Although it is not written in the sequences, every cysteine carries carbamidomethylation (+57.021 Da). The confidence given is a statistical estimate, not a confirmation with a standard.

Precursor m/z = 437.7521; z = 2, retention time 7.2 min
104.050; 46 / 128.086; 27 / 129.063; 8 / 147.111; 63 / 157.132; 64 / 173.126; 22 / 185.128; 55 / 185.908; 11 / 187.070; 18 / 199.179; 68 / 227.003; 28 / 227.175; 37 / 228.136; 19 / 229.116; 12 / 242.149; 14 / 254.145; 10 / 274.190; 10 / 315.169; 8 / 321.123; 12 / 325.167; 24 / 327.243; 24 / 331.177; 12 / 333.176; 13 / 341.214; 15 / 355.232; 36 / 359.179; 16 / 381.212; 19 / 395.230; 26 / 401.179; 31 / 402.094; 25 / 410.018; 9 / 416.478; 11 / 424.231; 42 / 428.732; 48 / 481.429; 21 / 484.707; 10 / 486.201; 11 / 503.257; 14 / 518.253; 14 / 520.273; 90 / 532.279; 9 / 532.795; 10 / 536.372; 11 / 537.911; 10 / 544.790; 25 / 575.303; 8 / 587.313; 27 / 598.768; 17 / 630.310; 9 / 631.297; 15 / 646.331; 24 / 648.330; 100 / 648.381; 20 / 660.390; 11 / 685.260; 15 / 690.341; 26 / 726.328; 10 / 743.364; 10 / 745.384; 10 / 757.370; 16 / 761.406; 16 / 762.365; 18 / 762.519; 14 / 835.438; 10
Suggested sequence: LLQSTGQK
Estimated confidence: strong
Modified residues: none; Elemental formula: C37H67N11O13; Mass error: -2.7 ppm; Matched intensity: 33%; Bonds covered: 4 of 7; Species: Homo sapiens; Observed mass: 873.490 Da; Order not shown by the fragments: S4-Q7
Fragment assignments:
y1 147.111
a2 199.179
b2 227.175
y3-NH3 315.169
a3 327.243
b3 355.232
y7^2 381.212
y5 520.273
y6-H2O 630.310
y6-NH3 631.297
y6 648.330
y7 761.406

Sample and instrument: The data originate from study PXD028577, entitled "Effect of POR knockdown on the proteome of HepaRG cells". Source species: Homo sapiens. The sample: strain: HepaRG; material: differentiated HepaRG cells; genotype: vector control. Enzyme: trypsin. The instrument was 6550 iFunnel Q-TOF LC/MS.